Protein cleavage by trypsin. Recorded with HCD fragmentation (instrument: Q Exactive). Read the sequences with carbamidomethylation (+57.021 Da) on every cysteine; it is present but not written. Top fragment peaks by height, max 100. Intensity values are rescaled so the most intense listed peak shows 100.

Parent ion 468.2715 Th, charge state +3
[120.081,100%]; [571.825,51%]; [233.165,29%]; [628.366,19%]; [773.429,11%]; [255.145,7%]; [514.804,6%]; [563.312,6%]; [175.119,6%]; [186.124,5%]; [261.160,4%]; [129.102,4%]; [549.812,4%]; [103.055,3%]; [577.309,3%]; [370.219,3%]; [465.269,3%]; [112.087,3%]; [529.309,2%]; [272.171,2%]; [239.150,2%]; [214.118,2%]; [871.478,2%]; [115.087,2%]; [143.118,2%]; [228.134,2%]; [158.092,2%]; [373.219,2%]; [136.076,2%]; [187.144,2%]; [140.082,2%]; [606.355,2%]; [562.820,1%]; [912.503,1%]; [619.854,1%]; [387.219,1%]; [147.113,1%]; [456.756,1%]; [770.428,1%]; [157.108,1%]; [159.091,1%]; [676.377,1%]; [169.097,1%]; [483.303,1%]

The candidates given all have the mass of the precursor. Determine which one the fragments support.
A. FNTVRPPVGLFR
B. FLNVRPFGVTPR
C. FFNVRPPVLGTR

Final answer: B, FLNVRPFGVTPR.

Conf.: 99%
Peaks accounted for:
112.087: R-NH3 immonium
120.081: F immonium
157.108: y1-H2O
158.092: y1-NH3
175.119: y1
186.124: internal-NV-CO
214.118: internal-NV
228.134: y4-NH3 2+
233.165: a2
255.145: y2-NH3
261.160: b2
272.171: y2
370.219: internal-NVR
373.219: y3
387.219: y7 2+
456.756: y8-NH3 2+
465.269: y8 2+
483.303: internal-LNVR
514.804: y9 2+
529.309: y5
562.820: y10-H2O 2+
563.312: y10-NH3 2+
571.825: y10 2+
619.854: y11-NH3 2+
628.366: y11 2+
676.377: y6
773.429: y7
912.503: y8-NH3